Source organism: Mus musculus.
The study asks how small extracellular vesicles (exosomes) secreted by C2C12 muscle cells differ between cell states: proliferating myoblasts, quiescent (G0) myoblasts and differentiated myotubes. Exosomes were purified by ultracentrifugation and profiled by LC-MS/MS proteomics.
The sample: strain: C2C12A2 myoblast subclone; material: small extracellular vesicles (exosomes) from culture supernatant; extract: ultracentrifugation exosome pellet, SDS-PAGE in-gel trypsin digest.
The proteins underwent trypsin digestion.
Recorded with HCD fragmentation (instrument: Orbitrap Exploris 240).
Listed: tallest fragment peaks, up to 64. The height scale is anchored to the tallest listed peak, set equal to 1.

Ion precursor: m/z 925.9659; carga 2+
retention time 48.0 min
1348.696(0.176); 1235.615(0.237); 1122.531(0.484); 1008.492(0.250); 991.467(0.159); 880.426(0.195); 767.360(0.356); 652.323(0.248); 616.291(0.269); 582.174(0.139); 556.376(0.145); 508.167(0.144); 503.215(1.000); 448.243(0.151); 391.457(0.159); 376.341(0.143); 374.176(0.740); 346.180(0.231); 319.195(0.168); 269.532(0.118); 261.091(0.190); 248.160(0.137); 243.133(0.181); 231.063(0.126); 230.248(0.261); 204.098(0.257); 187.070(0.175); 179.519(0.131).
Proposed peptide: [+27.9949]-TMLELLNQLDGFEATK
Reliability: fairly high
Theoretical neutral mass: 1849.9132 Da; Share of listed intensity explained: 74%; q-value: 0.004; From protein: 26S proteasome regulatory subunit 8 (Psmc5, P62196); Protein positions: 272-287; Protein's organism: Mus musculus; Residues the ladder does not order: T1-M2, G11-F12, T15-K16
Peak assignments: int(LE) 243.133, y_2 248.160, b_2 261.091, y_3 319.195, a_3 346.180, b_3 374.176, y_4 448.243, b_4 503.215, b_5 616.291, y_6 652.323, y_7 767.360, y_8 880.426, y_9-NH3 991.467, y_9 1008.492, y_10 1122.531, y_11 1235.615, y_12 1348.696